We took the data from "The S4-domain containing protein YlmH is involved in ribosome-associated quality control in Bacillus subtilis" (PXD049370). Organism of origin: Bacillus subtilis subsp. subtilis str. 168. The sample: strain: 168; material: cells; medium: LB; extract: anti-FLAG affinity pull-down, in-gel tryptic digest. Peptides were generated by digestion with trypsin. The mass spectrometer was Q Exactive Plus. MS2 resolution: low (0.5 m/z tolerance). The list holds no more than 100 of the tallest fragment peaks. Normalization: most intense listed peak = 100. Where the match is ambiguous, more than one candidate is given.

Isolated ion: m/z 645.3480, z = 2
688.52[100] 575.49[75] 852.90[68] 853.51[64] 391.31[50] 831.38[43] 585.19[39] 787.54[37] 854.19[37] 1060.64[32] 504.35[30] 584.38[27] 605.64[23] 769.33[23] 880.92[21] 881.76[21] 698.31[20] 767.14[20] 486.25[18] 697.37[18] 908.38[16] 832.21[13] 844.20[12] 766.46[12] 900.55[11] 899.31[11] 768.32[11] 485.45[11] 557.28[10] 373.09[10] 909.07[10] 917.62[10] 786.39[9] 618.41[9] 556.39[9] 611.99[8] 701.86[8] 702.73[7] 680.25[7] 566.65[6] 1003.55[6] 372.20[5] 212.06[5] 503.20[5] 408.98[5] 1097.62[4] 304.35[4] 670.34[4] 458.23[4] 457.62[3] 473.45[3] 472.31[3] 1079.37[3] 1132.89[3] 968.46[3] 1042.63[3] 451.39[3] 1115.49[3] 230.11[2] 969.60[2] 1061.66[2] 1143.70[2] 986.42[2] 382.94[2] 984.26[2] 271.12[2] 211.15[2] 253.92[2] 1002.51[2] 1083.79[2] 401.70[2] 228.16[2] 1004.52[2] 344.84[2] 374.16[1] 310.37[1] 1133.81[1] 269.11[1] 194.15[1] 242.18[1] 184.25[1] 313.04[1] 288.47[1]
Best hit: QTGCLVIAISER (confidence 99%)
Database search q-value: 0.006; Organism: Bacillus subtilis; Residues the ladder does not order: Q1-T2, E11-R12
Interpreted peaks:
304.35: y2
391.31: y3
504.35: y4
575.49: y5
688.52: y6
787.54: y7
900.55: y8
1003.55: y9
1060.64: y10
230.11: b2
503.20: b5
786.39: b8
557.28: y5-H2O
1042.63: y10-H2O
1143.70: y11-H2O
212.06: b2-H2O
372.20: b4-H2O
373.09: b4-NH3
486.25: b5-NH3
584.38: b6-H2O
697.37: b7-H2O
1097.62: b11-H2O
1004.52: y9 M+1
1061.66: y10 M+1